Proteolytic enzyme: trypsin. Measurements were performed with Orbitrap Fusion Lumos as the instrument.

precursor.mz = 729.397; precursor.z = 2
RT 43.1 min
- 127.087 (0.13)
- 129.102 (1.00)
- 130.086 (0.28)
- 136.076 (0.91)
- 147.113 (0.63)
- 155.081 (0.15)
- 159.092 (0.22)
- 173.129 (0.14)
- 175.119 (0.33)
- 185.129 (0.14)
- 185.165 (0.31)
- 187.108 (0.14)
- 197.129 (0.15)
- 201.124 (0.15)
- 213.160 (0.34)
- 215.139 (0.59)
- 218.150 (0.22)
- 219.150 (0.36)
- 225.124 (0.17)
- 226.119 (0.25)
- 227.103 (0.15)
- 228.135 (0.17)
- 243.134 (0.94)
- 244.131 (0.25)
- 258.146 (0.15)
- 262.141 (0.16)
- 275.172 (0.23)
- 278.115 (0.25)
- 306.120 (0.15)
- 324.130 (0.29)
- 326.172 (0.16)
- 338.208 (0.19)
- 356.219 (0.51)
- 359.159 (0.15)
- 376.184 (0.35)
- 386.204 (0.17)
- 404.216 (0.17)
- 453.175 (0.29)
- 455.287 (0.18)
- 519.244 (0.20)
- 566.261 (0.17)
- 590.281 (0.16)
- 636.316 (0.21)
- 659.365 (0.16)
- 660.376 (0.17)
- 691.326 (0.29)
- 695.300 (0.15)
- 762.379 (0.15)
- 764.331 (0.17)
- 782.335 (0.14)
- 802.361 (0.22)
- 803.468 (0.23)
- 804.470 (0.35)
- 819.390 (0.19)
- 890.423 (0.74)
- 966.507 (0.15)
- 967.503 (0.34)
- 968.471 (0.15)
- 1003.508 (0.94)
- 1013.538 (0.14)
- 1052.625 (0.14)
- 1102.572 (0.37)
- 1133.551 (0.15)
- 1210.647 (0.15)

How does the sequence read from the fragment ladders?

Neutral precursor mass: 1456.779 Da, from m/z 729.397 at charge 2+.

y ladder as read from the C-terminus, with water plus a proton (19.018) as the base:
y1 147.113: +128.095 = K
y2 275.172: +128.059 = Q
y3 404.216: +129.044 = E
y4 519.244: +115.028 = D
y5 590.281: +71.037 = A
y6 691.326: +101.045 = T
y7 819.390: +128.064 = Q
y8 890.423: +71.033 = A
y9 1003.508: +113.085 = L/I
y10 1102.572: +99.064 = V
Beyond the last y ion, up to the whole peptide (MH+): 355.21 = residues not identified by this step

In the b series, reading runs from the N-terminus and begins at a proton (1.007):
b2 243.134: +242.127 = a mass that would fit E + L/I, or K + N
b3 356.219: +113.085 = L/I
b4 455.287: +99.068 = V

So far the sequence reads [242.127 Da]LVLAQTADEQK, with masses in place of the unread parts. Each L may be isoleucine.

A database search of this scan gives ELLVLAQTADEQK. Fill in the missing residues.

- EL: calculated 242.127, observed 242.127
The whole peptide comes to 1456.777 Da, against 1456.779 measured.

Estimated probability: 0.99
Matched peaks: y1 (147.113), y2 (275.172), y3 (404.216), y4 (519.244), y5 (590.281), y6 (691.326), y7 (819.390), y8 (890.423), y9 (1003.508), y10 (1102.572), b2 (243.134), b3 (356.219), b4 (455.287), y1-H2O (129.102), y1-NH3 (130.086), y2-NH3 (258.146), y3-H2O (386.204), y7-NH3 (802.361), b2-H2O (225.124), b3-H2O (338.208), a2 (215.139), internal-LA (185.129), internal-LV-CO (185.165), internal-LV (213.160)